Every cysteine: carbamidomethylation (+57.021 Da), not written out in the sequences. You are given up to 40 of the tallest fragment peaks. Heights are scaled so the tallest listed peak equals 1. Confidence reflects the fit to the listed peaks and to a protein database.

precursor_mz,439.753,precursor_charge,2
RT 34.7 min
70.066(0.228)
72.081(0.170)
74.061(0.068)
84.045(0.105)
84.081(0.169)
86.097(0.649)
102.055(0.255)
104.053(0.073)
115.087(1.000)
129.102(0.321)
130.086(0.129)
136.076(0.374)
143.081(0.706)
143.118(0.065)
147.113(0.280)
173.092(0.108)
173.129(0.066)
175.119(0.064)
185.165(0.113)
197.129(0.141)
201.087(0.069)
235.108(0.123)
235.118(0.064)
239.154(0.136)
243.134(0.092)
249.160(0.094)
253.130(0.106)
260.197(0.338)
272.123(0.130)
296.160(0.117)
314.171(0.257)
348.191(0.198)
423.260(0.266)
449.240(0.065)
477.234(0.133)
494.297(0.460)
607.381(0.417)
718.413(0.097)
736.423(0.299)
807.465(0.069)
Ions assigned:
y1 +K: 147.113
y2 +I: 260.197
y3 +Y: 423.260
y4 +A: 494.297
y5 +I: 607.381
y6 +E: 736.423
y7 +A: 807.465
b2 +AA: 143.081
b3 +E: 272.123
y1-18: 129.102
y1-17: 130.086
y6-18: 718.413
a2: 115.087
int(AE-28): 173.092
int(AE): 201.087
int(AY): 235.108
int(EI): 243.134
int(AEI-18): 296.160
int(AEI): 314.171
int(IAY): 348.191
int(EIAY): 477.234
imm(E-18): 84.045
imm(K-17): 84.081
imm(L/I): 86.097
imm(E): 102.055
imm(Y): 136.076
Best candidate: AAEIAYIK
ID confidence: 0.99
Close rivals: n/a
PTMs: none
Cleavages seen: 7 of 7
Residues whose order the peaks leave open: none

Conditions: Sample species: Schistosoma mansoni. Recorded for this sample: material: esophageal fragment; time: adult, 45 days after mouse infection. Digested with trypsin.